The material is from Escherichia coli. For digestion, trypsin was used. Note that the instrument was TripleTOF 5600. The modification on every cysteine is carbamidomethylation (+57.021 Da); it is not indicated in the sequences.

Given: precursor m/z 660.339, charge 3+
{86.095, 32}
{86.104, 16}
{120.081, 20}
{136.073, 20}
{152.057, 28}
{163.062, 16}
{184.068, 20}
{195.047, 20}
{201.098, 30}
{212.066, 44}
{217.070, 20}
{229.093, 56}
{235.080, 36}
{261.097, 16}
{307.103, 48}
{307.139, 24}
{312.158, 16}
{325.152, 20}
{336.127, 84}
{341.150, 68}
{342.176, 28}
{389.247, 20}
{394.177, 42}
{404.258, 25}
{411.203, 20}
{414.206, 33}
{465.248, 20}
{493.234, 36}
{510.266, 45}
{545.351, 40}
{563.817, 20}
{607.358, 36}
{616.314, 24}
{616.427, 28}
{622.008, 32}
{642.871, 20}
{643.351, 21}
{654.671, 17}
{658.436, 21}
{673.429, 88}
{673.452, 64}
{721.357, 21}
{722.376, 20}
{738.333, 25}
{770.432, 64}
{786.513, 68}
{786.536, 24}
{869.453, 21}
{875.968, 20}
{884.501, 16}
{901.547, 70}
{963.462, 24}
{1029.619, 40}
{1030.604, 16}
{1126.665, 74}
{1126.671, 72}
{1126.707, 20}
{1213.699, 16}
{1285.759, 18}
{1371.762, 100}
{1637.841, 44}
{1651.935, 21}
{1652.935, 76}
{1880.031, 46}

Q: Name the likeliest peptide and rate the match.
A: NNLS[Phospho]VSASPQDIGVLTRK 0.95

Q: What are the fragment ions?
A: 86.095 is imm(L/I), 201.098 is a2, 212.066 is b2-17, 229.093 is b2, 325.152 is b3-17, 341.150 is PQD internal, 342.176 is b3, 404.258 is y3, 411.203 is b4-98, 510.266 is b5-98, 607.358 is y11^2+, 642.871 is y12^2+, 654.671 is precursor-17^3+, 673.429 is y6, 770.432 is y15-98^2+, 786.513 is y7, 875.968 is y16^2+, 901.547 is y8, 1029.619 is y9, 1126.665 is y10, 1213.699 is y11, 1371.762 is y13, 1637.841 is y15, 1652.935 is y16-98